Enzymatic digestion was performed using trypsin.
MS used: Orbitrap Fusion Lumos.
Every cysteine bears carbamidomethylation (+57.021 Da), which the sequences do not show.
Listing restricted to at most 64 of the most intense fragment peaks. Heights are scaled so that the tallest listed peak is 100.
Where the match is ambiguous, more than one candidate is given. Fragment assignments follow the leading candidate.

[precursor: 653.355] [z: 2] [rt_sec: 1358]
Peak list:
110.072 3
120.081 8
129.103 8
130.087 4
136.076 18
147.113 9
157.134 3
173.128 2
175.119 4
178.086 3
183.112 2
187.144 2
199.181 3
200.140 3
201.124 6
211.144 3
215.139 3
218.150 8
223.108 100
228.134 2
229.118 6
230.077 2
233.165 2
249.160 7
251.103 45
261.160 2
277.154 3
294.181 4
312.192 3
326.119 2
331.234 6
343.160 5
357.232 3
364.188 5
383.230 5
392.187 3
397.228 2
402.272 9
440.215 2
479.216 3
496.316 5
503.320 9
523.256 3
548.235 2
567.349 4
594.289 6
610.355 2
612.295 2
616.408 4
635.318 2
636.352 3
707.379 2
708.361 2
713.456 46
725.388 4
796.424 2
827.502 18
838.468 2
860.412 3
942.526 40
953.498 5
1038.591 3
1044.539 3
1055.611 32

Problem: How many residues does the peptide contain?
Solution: It contains 12 residues.

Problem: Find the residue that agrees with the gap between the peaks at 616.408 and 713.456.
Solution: The match is proline (P): gap 97.048, residue mass 97.053.

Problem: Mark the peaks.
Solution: y1 +K = 147.113 | y2 +A = 218.150 | y3 +L = 331.234 | y4 +A = 402.272 | y5 +T = 503.320 | y6 +L = 616.408 | y7 +P = 713.456 | y7(2+) = 357.232 | y8 +N = 827.502 | y9 +D = 942.526 | y10 +L = 1055.611 | b2 +SY = 251.103 | b3 +L = 364.188 | b4 +D = 479.216 | y1-18 = 129.103 | y1-17 = 130.087 | y2-18 = 200.140 | y2-17 = 201.124 | y10-17 = 1038.591 | a2 = 223.108 | int LT-28 = 187.144 | int PL = 211.144 | int LT = 215.139 | int LD = 229.118 | int DN = 230.077 | int YL-28 = 249.160 | int YL = 277.154 | int PLT-18 = 294.181 | int PLT = 312.192 | int LDN = 343.160 | int PLTA = 383.230 | int LDNP = 440.215 | int PLTAL = 496.316 | int PLTALA = 567.349 | imm Y = 136.076

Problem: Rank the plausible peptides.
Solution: SYLDNPLTALAK
ID confidence: 99%

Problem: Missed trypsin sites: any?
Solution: No, none.

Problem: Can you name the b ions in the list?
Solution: b2, b3 and b4.